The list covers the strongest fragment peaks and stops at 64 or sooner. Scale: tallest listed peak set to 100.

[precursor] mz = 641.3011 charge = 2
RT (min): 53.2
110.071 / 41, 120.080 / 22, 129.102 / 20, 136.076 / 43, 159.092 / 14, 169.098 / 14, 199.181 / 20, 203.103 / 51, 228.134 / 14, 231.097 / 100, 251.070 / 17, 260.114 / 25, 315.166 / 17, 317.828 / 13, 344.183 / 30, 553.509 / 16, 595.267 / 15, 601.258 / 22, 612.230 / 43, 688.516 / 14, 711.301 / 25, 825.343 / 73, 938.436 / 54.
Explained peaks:
- y5, 612.230
- y6 +V, 711.301
- y7 +N, 825.343
- y8 +L, 938.436
- b2 +TE, 231.097
- b3 +L, 344.183
- y1-H2O, 129.102
- y3-NH3, 315.166
- a2, 203.103
- int(LN), 228.134
Best hit: TELLNVC[+45.9877]MNAK
Probability correct: 0.99
Calculated mass: 1280.5927 Da
Precursor error: -3.9 ppm
Matched intensity: 61%
Cleavages seen: 5 of 10
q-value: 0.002
Protein: Folate receptor alpha (FOLR1, P15328)
Protein positions: 31-41
Taxon: Homo sapiens
Measured neutral mass: 1280.588 Da

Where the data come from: The sample was taken from Homo sapiens. The sample: material: amniotic fluid. Cleavage enzyme: trypsin. These spectra were measured on Orbitrap Exploris 480.